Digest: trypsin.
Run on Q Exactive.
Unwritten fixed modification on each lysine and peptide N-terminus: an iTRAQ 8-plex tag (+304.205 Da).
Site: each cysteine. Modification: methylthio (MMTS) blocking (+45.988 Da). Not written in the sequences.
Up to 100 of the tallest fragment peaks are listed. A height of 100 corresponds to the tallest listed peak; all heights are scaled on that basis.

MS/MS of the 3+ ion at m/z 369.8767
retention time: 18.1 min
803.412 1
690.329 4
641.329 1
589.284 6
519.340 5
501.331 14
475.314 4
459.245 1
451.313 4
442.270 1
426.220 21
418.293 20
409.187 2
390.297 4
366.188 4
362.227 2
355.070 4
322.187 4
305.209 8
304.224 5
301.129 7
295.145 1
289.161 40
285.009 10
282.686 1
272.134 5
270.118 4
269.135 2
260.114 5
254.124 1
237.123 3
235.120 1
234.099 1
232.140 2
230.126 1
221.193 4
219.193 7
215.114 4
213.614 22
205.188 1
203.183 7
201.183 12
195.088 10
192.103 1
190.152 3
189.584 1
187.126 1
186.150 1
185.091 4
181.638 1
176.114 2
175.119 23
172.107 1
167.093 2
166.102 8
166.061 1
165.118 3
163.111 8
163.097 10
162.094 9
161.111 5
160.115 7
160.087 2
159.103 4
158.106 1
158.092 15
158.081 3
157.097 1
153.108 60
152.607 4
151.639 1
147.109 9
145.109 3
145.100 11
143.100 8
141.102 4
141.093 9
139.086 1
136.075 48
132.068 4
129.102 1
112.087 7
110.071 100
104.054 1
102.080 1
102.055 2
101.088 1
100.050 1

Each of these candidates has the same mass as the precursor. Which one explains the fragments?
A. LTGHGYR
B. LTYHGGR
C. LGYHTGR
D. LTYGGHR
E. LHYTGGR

B - LTYHGGR.

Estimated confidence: 0.99
Fragment assignments:
110.071: imm(H)
136.075: imm(Y)
289.161: y3
175.119: y1
213.614: y4 2+
426.220: y4
418.293: b1
158.092: y1-NH3
501.331: b2-H2O
195.088: int. HG
112.087: imm(R-NH3)
301.129: int. YH
589.284: y5
519.340: b2
272.134: y3-NH3
390.297: a1
690.329: y6
215.114: y2-NH3
232.140: y2
167.093: int. HG-CO
295.145: y5 2+